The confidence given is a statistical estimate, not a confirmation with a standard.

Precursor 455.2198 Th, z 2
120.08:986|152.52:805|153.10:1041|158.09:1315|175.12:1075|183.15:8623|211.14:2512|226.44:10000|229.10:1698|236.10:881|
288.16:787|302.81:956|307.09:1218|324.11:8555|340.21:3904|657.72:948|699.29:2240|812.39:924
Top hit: PIIFDC[+45.9877]R (high)
Precursor error: +0.2 ppm; Bond coverage: 4 of 6; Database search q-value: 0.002; Taxon: Homo sapiens; Neutral mass: 908.425 Da; Order not shown by the fragments: I3-D5
Marked peaks:
120.08:986 = immonium F|152.52:805 = unassigned|153.10:1041 = unassigned|158.09:1315 = y1-NH3|175.12:1075 = y1|183.15:8623 = a2|211.14:2512 = b2|226.44:10000 = unassigned|229.10:1698 = unassigned|236.10:881 = unassigned|
288.16:787 = unassigned|302.81:956 = unassigned|307.09:1218 = y2-NH3|324.11:8555 = y2|340.21:3904 = unassigned|657.72:948 = unassigned|699.29:2240 = y5|812.39:924 = y6

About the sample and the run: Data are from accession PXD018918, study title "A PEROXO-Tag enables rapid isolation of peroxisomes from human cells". Biological source: Homo sapiens. The study introduces a peroxisome-targeted 3XHA epitope tag (PEROXO-Tag) and an anti-HA immunoprecipitation workflow for rapid isolation of peroxisomes from HEK293T cells, characterised by proteomics. Conditions of this sample: strain: HEK293T; material: whole-cell lysate; extract: none (whole-cell digest); pool: Control-PEROXO and HA-PEROXO cells combined, high pH fractionated. Proteins were cut into peptides with trypsin. The spectra were recorded on Q Exactive HF-X.